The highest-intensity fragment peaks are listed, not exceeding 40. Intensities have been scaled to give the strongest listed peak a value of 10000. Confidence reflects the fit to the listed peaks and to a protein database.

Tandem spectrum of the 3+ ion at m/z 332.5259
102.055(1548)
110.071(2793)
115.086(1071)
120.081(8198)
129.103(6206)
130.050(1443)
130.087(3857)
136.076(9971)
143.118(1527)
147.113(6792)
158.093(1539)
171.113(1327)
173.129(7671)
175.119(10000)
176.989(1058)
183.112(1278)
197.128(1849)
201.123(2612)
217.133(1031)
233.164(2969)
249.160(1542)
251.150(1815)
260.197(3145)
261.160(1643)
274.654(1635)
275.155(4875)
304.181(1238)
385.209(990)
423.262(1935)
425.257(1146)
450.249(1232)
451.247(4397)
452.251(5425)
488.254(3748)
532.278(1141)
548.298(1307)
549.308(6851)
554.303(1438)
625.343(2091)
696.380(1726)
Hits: {"SLVAAELHR": 0.99}
Mods: none | Elemental formula: C43H74N14O13 | Precursor error: -0.1 ppm | Intensity explained: 28% | Neutral mass: 994.556 Da
Peak annotations:
175.12,y1
173.13,a2
110.07,immonium H
201.12,b2
625.34,y5
696.38,y6
102.06,immonium E
158.09,y1-NH3
554.30,y4
183.11,b2-H2O
425.26,y3
385.21,int. AAEL

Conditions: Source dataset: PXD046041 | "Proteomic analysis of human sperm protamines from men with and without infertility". Organism: Homo sapiens. Hypotonic sperm lysis, reduction/alkylation, HCl acid extraction and TCA precipitation of protamines; SDS-PAGE protamine 1/2 bands digested with trypsin, chymotrypsin or elastase; nanoLC C18 30 min gradient, Orbitrap Fusion Lumos data-dependent MS/MS. Experimental condition: material: sperm; extract: acid-extracted protamines, gel bands of protamine 1 and 2. Enzymatic digestion was performed using trypsin. Spectra were acquired on Orbitrap Fusion Lumos.